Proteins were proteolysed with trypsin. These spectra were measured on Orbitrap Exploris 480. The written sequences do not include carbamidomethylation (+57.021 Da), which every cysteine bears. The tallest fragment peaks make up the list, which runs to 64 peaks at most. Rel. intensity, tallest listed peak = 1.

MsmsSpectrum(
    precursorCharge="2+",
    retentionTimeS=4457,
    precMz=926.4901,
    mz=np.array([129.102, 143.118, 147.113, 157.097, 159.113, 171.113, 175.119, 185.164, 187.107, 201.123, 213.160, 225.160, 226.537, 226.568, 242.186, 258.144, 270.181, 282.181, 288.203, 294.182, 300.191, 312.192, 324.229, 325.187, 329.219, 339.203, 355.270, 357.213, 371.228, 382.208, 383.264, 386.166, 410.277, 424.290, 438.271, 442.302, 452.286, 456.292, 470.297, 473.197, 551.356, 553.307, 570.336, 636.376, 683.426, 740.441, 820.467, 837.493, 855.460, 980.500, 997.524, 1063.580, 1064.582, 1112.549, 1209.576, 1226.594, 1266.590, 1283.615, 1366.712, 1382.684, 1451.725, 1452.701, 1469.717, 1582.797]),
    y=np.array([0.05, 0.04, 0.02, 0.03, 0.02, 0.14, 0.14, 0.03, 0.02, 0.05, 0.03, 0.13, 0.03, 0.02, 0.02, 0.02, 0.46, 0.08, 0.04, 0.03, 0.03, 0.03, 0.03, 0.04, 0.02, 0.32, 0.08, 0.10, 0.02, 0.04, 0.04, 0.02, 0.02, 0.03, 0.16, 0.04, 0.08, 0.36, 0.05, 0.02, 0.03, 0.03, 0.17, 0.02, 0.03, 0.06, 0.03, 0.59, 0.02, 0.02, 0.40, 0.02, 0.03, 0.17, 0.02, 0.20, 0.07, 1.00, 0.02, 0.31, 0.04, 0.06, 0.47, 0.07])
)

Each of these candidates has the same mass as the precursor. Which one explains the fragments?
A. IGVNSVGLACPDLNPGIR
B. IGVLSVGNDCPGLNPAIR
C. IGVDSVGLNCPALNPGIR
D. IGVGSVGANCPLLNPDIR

(B)

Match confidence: near certain, 99%
Peak identities: y1 = 175.119, y2 = 288.203, y4 = 456.292, y5 = 570.336, y6 = 683.426, y8 = 837.493, y9 = 997.524, y11 = 1226.594, y12 = 1283.615, y13 = 1382.684, y14 = 1469.717, y15 = 1582.797, b2 = 171.113, b3 = 270.181, b4 = 383.264, b5 = 470.297, b9 = 855.460, b11 = 1112.549, y5-17 = 553.307, y8-17 = 820.467, y9-17 = 980.500, y11-17 = 1209.576, y12-17 = 1266.590, y14-17 = 1452.701, b5-18 = 452.286, b6-18 = 551.356, a2 = 143.118, a3 = 242.186, a4 = 355.270, a5 = 442.302, internal GV-28 = 129.102, internal GV = 157.097, internal SV-28 = 159.113, internal VL-28 = 185.164, internal SV = 187.107, internal LS = 201.123, internal VL = 213.160, internal PAI = 282.181, internal VLS = 300.191, internal LNP = 325.187, internal GVLS = 357.213, internal PGLN = 382.208, internal VGND = 386.166